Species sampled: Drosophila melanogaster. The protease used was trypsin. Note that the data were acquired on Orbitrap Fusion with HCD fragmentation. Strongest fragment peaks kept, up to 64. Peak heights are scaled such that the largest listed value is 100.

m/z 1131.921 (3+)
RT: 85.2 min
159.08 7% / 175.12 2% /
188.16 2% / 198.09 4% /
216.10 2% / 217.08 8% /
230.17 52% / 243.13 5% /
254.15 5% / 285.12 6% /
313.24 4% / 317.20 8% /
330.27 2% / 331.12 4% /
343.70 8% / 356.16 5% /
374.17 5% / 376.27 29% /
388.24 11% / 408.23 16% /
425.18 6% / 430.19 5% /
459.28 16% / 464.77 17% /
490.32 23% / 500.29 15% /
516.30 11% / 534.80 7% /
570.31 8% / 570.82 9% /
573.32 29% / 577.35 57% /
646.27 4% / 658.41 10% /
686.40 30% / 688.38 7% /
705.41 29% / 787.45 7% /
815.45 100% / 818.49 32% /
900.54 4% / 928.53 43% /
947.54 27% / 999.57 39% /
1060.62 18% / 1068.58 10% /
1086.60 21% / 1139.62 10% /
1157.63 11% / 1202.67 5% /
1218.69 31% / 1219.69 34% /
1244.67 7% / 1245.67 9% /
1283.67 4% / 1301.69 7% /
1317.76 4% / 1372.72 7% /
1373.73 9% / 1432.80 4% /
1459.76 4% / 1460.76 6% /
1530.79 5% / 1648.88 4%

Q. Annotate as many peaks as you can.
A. 815.45 (b7), 577.35 (y3), 230.17 (intact tag), 928.53 (b8), 999.57 (b9), 1219.69 (y9 isotope), 818.49 (y5), 1218.69 (y9), 686.40 (b6), 376.27 (y1), 705.41 (y4), 573.32 (b5), 947.54 (y6), 490.32 (y2), 1086.60 (b10), 1060.62 (y7), 459.28 (b3), 388.24 (b2), 1157.63 (b11), 516.30 (b4), 658.41 (a6), 1139.62 (b11-H2O), 1068.58 (b10-H2O), 1245.67 (b12 isotope), 1373.73 (b14 isotope), 217.08 (int. SE), 317.20 (b1), 1372.72 (b14), 787.45 (a7), 1301.69 (b13), 159.08 (int. AS), 688.38 (y4-NH3), 1244.67 (b12), 1460.76 (b15 isotope), 243.13 (int. LE), 430.19 (int. TDNV), 1530.79 (b16), 1459.76 (b15), 900.54 (a8), 198.09 (int. QS-H2O), 331.12 (int. TDN), 1317.76 (y10), 1283.67 (b13-H2O), 216.10 (int. QS)

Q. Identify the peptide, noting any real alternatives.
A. [+229.1629]-SAAGGLELASASGASASETDNVSALELQSNK[+229.1629]
Match confidence: 99%